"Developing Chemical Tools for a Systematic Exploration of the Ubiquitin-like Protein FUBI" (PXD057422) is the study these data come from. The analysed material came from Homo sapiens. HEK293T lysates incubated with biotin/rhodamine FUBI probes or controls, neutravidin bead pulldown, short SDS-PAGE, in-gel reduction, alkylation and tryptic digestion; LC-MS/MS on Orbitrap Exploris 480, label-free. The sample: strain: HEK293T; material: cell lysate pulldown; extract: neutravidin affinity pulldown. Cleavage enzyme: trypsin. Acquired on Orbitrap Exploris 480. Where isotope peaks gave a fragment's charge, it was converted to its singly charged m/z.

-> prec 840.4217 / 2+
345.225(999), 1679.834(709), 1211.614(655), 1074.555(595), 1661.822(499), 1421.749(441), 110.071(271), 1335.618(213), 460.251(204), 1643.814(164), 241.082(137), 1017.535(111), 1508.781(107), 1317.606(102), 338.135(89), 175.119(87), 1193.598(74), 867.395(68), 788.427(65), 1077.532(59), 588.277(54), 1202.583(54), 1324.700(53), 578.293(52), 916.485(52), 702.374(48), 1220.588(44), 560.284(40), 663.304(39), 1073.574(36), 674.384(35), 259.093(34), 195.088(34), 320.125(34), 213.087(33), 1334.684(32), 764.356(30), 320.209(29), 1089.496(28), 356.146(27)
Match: none found
Observed mass: 1678.829 Da